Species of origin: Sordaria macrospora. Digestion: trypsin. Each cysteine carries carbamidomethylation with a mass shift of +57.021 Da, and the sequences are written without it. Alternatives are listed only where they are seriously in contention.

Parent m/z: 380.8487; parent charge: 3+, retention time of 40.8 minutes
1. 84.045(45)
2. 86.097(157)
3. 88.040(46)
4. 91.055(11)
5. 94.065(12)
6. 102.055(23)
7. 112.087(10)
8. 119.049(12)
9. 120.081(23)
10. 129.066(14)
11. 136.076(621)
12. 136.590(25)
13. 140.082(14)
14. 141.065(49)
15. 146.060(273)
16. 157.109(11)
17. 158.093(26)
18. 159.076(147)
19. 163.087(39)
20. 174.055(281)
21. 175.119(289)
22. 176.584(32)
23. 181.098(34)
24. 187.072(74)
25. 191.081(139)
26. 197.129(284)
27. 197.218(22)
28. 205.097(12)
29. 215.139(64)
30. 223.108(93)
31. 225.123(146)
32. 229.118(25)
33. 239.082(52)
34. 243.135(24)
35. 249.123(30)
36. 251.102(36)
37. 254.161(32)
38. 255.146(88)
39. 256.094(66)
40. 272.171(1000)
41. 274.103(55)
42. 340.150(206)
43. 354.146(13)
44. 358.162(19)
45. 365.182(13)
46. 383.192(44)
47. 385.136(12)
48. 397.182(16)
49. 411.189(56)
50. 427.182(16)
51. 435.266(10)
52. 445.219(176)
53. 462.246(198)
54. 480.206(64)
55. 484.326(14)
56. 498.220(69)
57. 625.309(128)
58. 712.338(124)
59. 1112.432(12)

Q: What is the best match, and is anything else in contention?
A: {"ELDASYW(+3.99)PR": "90%"}

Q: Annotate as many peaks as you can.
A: 272.171 (y2) | 136.076 (immonium Y) | 175.119 (y1) | 340.150 (b3-H2O) | 462.246 (y3) | 445.219 (y3-NH3) | 86.097 (immonium L/I) | 159.076 (internal AS) | 225.123 (b2-H2O) | 625.309 (y4) | 712.338 (y5) | 223.108 (internal SY-CO) | 255.146 (y2-NH3) | 187.072 (internal DA) | 498.220 (b5-H2O) | 256.094 (internal DAS-H2O) | 215.139 (a2) | 411.189 (b4-H2O) | 274.103 (internal DAS) | 141.065 (internal AS-H2O) | 88.040 (immonium D) | 84.045 (immonium E-H2O) | 251.102 (internal SY) | 254.161 (y2-H2O) | 158.093 (y1-NH3) | 229.118 (internal LD) | 136.590 (y2^2+) | 243.135 (b2) | 102.055 (a1) | 358.162 (b3) | 354.146 (internal YW(+3.99)) | 157.109 (y1-H2O) | 112.087 (immonium R-NH3)